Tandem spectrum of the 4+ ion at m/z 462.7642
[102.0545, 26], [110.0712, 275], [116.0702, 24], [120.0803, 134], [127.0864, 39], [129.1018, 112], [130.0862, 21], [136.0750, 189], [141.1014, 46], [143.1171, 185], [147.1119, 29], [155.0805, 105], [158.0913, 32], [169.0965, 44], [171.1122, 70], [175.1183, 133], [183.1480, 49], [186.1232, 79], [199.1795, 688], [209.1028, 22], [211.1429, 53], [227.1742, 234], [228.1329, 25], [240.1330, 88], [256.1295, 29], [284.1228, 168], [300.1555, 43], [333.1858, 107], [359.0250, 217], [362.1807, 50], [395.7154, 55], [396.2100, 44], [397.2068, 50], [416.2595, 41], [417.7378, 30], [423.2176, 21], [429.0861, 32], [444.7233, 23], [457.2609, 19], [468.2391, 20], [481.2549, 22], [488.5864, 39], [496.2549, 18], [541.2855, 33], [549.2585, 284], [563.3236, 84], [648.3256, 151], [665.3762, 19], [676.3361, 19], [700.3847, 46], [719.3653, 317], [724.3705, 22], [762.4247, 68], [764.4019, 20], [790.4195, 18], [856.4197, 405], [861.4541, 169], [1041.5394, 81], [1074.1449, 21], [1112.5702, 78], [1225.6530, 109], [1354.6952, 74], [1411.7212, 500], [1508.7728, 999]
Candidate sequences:
1. LILPGELAK(cam)HAVSEGTR - probable, 90%
Modified residues: carbamidomethylation on K9 | Formula: C81H138N24O25 | Calculated mass: 1847.0265 Da | Residues the ladder does not order: S13-E14, G15-T16
Identified fragments:
[102.0545, 26] Imm-E, [110.0712, 275] Imm-H, [116.0702, 24] unknown, [120.0803, 134] unknown, [127.0864, 39] int. PG-CO, [129.1018, 112] unknown, [130.0862, 21] unknown, [136.0750, 189] unknown, [141.1014, 46] unknown, [143.1171, 185] int. AV-CO, [147.1119, 29] unknown, [155.0805, 105] int. PG, [158.0913, 32] y1-NH3+, [169.0965, 44] unknown, [171.1122, 70] int. AV, [175.1183, 133] y1+, [183.1480, 49] int. LP-CO, [186.1232, 79] unknown, [199.1795, 688] a2+, [209.1028, 22] int. HA, [211.1429, 53] int. LP, [227.1742, 234] b2+, [228.1329, 25] unknown, [240.1330, 88] unknown, [256.1295, 29] unknown, [284.1228, 168] int. PGE, [300.1555, 43] int. GEL, [333.1858, 107] y3+, [359.0250, 217] unknown, [362.1807, 50] unknown, [395.7154, 55] unknown, [396.2100, 44] unknown, [397.2068, 50] int. LPGE, [416.2595, 41] unknown, [417.7378, 30] unknown, [423.2176, 21] unknown, [429.0861, 32] unknown, [444.7233, 23] unknown, [457.2609, 19] unknown, [468.2391, 20] int. PGELA, [481.2549, 22] unknown, [488.5864, 39] unknown, [496.2549, 18] unknown, [541.2855, 33] y15+++, [549.2585, 284] y5+, [563.3236, 84] unknown, [648.3256, 151] y6+, [665.3762, 19] unknown, [676.3361, 19] unknown, [700.3847, 46] unknown, [719.3653, 317] y7+, [724.3705, 22] unknown, [762.4247, 68] unknown, [764.4019, 20] unknown, [790.4195, 18] unknown, [856.4197, 405] y8+, [861.4541, 169] unknown, [1041.5394, 81] y9+, [1074.1449, 21] unknown, [1112.5702, 78] y10+, [1225.6530, 109] y11+, [1354.6952, 74] y12+, [1411.7212, 500] y13+, [1508.7728, 999] y14+

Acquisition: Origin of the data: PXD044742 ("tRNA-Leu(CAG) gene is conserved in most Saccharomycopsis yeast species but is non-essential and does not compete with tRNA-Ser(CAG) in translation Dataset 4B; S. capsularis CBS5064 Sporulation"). Organism(s): Saccharomycopsis capsularis. Sample conditions: strain: CBS 5064; material: cells; treatment: sporulation conditions; medium: YM agar; time: 24 days at 25 °C. The digestion used trypsin. Spectrometer: Q Exactive. Fragment peaks have been charge-reduced to 1+ wherever their charge could be determined.